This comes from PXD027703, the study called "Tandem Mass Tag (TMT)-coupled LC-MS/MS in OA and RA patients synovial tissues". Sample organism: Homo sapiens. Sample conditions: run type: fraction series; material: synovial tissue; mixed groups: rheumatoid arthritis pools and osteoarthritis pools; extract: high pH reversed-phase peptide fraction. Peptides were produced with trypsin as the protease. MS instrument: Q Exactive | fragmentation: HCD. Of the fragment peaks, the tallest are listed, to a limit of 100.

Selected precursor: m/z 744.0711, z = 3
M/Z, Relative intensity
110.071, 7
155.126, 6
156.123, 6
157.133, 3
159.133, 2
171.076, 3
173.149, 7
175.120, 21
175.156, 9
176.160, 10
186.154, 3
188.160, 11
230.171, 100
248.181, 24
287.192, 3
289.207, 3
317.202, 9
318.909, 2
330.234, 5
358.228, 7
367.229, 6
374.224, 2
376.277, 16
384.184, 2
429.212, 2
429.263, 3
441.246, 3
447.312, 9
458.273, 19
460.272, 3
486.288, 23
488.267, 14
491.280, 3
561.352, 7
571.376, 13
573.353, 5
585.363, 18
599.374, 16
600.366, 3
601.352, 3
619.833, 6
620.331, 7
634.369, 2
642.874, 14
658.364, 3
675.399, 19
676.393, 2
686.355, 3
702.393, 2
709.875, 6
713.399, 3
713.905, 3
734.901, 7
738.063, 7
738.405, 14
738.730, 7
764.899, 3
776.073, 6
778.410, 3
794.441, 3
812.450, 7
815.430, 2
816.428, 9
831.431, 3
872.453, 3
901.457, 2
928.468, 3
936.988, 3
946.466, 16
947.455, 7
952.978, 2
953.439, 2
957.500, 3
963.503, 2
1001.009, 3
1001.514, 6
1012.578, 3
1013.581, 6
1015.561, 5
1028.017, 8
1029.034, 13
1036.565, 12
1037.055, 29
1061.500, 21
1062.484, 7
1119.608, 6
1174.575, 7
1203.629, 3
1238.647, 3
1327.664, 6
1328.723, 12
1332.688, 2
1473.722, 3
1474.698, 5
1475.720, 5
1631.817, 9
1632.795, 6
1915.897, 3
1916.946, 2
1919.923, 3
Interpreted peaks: 376.28 -> y1 +K[+229.1629], 447.31 -> y2 +A, 561.35 -> y3 +N, 675.40 -> y4 +N, 812.45 -> y5 +H, 585.36 -> y6^2 +K[+229.1629], 642.87 -> y7^2 +D, 764.90 -> y9^2 +ED, 815.43 -> y10^2 +T, 957.50 -> y13^2 +GNL, 317.20 -> b1 +[+229.1629]-S, 374.22 -> b2 +G, 488.27 -> b3 +N, 601.35 -> b4 +L, 702.39 -> b5 +T, 831.43 -> b6 +E, 946.47 -> b7 +D, 1061.50 -> b8 +D, 709.88 -> b9^2 +K[+229.1629], 778.41 -> b10^2 +H, 658.36 -> y4-17, 634.37 -> y7-17^2, 928.47 -> b7-18, 289.21 -> a1, 460.27 -> a3, 573.35 -> a4, 738.06 -> precursor-18^3, 738.41 -> precursor-17^3, 110.07 -> imm H, 230.17 -> cleaved tag
Best match: [+229.1629]-SGNLTEDDK[+229.1629]HNNAK[+229.1629] [0.99]
Modifications: a TMT 6/10/11-plex tag on the N-terminus, a TMT 6/10/11-plex tag on K9 and a TMT 6/10/11-plex tag on K14 | Share of listed intensity explained: 41% | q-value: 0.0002 | Protein: Plastin-3 (PLS3, P13797) | Residues: 574-587 | Observed mass: 2229.191 Da | Residues the ladder does not order: none